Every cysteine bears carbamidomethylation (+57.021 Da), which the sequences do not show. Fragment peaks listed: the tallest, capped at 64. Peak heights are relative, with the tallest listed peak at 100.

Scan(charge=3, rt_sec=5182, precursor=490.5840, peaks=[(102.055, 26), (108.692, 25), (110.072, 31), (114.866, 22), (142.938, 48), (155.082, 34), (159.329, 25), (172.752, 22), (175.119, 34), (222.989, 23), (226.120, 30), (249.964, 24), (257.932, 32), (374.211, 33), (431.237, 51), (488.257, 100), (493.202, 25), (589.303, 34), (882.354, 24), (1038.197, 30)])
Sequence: GPDNALLEATGGAAGR (confidence 90%)
Modified residues: none; Calculated monoisotopic mass: 1468.7270 Da; Intensity explained: 46%; Bonds covered: 6 of 15; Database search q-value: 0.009; Neutral mass: 1468.730 Da
Ions assigned:
102.055 → immonium E
155.082 → b2
175.119 → y1
374.211 → y4
431.237 → y5
488.257 → y6
589.303 → y7

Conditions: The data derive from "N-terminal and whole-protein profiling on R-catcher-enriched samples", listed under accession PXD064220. Experimental condition: organism: Homo sapiens; material: cell line lysate, R-catcher-enriched proteins; treatment: R-catcher pull-down (N-terminal arginylation binder); extract: whole-protein tryptic digest, high-pH RPLC fractionated; fraction: high-pH fraction 09. Digested with trypsin. Instrument: Q Exactive; fragmentation: HCD.